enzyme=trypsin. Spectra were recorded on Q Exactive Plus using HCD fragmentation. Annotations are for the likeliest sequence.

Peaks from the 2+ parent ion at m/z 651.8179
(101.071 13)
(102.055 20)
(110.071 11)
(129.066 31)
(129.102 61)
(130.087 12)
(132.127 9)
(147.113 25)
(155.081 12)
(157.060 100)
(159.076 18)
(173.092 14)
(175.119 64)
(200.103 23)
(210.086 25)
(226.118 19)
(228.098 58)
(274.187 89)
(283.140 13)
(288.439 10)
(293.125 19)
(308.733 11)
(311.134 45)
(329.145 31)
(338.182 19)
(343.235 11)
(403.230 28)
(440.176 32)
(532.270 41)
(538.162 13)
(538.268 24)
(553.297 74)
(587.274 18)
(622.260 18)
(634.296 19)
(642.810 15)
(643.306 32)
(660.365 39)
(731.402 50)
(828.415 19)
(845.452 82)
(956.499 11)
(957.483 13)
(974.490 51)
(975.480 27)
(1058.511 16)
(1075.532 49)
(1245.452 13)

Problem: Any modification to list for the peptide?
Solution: Yes, specifically formylation on the N-terminus.

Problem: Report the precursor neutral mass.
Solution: The value is 1301.621 Da, the product of (m/z − 1.00728) and 2.

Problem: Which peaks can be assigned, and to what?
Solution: 101.07 immonium Q, 102.06 immonium E, 129.07 a1, 155.08 internal AT-H2O, 157.06 b1, 173.09 internal AT, 175.12 y1, 200.10 a2, 210.09 b2-H2O, 228.10 b2, 274.19 y2, 311.13 b3-H2O, 329.15 b3, 403.23 y3, 440.18 b4-H2O, 532.27 y4, 538.27 y9²⁺, 642.81 p-H2O²⁺, 643.31 p-NH3²⁺, 660.37 y5, 731.40 y6, 828.42 y7-NH3, 845.45 y7, 974.49 y8, 1058.51 y9-NH3, 1075.53 y9

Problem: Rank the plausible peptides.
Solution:
1) [Formyl]-QATENAKEEVR [strong]

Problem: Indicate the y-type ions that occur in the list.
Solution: y1, y2, y3, y4, y5, y6, y7, y8 and y9.

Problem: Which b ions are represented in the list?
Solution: b1, b2 and b3.

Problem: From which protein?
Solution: Elongation factor 1-gamma (EEF1G, P26641), residues 126 to 136.